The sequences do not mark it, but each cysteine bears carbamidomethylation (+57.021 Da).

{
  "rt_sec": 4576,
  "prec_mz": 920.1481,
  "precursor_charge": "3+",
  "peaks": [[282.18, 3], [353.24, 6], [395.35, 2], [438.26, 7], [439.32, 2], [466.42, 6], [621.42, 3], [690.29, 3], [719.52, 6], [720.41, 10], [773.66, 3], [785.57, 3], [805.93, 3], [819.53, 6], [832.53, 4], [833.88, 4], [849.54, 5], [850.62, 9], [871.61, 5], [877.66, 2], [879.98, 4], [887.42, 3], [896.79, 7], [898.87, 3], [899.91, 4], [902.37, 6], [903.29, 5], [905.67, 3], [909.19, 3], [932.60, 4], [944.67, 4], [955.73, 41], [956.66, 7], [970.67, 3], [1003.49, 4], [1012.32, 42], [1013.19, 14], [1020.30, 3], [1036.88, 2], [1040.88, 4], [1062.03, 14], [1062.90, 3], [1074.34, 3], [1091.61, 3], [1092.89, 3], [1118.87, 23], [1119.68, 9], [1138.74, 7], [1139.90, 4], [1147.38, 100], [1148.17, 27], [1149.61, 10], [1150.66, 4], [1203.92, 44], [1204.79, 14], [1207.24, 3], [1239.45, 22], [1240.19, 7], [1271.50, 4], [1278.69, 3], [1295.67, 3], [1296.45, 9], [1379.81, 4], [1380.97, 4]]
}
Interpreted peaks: no ion series assigned
Leading candidate: none found
Precursor neutral mass: 2757.422 Da

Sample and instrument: Species of origin: Trypanosoma brucei brucei TREU927. Affinity-purified small subunit assembly intermediate of the Trypanosoma brucei mitochondrial ribosome was analysed by LC-MS/MS to inventory mitoribosomal proteins and maturation factors. The inventory supported a cryo-EM structure. No comparison groups are designed. Conditions of this sample: strain: TREU927; material: affinity-purified mitoribosomal small subunit assembly intermediate. Protease used: trypsin. Acquired on LTQ Orbitrap Elite. Fragment m/z values are accurate only to about 0.5.